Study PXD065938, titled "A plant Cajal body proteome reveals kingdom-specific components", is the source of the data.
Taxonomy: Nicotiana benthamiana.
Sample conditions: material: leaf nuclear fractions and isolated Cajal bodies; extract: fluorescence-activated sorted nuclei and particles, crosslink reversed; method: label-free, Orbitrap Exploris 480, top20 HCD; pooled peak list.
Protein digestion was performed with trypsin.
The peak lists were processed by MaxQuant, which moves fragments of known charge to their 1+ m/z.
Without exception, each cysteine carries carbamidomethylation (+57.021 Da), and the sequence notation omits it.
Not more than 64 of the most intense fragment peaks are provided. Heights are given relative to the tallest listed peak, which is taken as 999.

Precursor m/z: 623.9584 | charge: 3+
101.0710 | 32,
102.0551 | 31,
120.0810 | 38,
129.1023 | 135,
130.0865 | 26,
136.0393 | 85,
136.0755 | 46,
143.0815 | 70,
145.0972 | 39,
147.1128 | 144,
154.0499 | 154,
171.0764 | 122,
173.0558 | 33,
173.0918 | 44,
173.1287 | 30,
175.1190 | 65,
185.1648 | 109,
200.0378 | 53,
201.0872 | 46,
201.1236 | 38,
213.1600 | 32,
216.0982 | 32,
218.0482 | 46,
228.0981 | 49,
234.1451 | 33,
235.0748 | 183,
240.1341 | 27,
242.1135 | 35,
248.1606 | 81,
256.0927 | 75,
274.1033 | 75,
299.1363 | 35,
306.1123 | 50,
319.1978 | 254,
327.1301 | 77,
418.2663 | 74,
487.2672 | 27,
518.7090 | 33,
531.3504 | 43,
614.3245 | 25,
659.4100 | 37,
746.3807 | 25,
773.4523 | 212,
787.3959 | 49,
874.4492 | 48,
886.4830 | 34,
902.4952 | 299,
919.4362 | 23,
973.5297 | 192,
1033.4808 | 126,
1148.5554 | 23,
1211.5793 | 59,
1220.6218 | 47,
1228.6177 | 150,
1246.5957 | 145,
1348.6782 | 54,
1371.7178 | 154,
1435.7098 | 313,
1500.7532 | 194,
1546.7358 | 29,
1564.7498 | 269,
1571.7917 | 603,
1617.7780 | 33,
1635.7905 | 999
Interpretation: SM[+15.9949]AESQNRPPSTM[+15.9949]FVR 0.90
PTMs: oxidation on M2 and oxidation on M13 | Elemental formula: C76H124N24O27S2 | Calculated monoisotopic mass: 1868.8509 Da | Explained intensity: 49% | Precursor neutral mass: 1868.853 Da | Order taken from the database: S1-M2, N7-V15
Fragment annotation: 175.1190 = y1+; 1220.6218 = y10+; 1348.6782 = y11+; 1435.7098 = y12+; 1564.7498 = y13+; 1635.7905 = y14+; 235.0748 = b2+; 306.1123 = b3+; 886.4830 = y8-CH4SO+; 1371.7178 = y12-CH4SO+; 1500.7532 = y13-CH4SO+; 1546.7358 = y13-H2O+; 1571.7917 = y14-CH4SO+; 1617.7780 = y14-H2O+; 171.0764 = b2-CH4SO+; 242.1135 = b3-CH4SO+; 101.0710 = immonium Q; 102.0551 = immonium E; 120.0810 = immonium F